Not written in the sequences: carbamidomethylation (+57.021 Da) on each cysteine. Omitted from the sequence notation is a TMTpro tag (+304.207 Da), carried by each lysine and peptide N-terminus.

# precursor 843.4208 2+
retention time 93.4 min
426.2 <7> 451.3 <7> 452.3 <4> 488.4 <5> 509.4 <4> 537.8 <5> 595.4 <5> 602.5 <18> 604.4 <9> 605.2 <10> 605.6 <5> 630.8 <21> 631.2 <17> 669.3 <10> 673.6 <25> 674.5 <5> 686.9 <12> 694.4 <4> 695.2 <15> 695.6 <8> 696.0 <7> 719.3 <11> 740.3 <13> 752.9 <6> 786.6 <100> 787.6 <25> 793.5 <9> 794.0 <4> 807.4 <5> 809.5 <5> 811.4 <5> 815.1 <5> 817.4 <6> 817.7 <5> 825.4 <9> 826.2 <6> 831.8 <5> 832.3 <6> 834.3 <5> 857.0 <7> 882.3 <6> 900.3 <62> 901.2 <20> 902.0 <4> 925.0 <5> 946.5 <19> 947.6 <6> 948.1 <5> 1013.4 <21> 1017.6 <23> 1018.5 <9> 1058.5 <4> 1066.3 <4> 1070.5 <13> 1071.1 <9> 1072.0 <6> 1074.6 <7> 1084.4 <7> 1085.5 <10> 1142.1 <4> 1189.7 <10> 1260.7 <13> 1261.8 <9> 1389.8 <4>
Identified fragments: 426.2 y3; 669.3 y6; 740.3 y7; 900.3 y8; 1013.4 y9; 1084.4 y10; 602.5 b3; 673.6 b4; 786.6 b5; 946.5 b6; 1017.6 b7; 1074.6 b8; 1189.7 b9; 1260.7 b10; 1389.8 b11; 882.3 y8-H2O; 674.5 b4 M+1; 787.6 b5 M+1; 901.2 y8 M+1; 947.6 b6 M+1; 1018.5 b7 M+1; 1261.8 b10 M+1
Interpretation: ALLAICAGDAEDY
Match confidence: firm, 99%
Alternative assignments: -
PTMs: only the fixed ones | Chemical formula: C67[13C]7H117N15[15N]2O25S | Calculated mass: 1684.8303 Da | Precursor error: -1.9 ppm | Precursor neutral mass: 1684.827 Da

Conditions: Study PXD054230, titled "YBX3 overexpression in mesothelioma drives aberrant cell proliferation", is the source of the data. Sample source (organism): Homo sapiens. The study examines changes in RNA-binding proteins in malignant pleural mesothelioma using orthogonal organic phase separation (OOPS). Interfaces (RNA-bound proteins) and inputs (total proteome) of three patient-derived mesothelioma cell lines and healthy primary control cells grown under standard conditions were TMT-multiplexed and analysed, with each deposited result covering all cell lines. Digestion: trypsin. Spectra were acquired by CID fragmentation; the instrument was Orbitrap Fusion Lumos. Fragment m/z values are accurate only to about 0.5.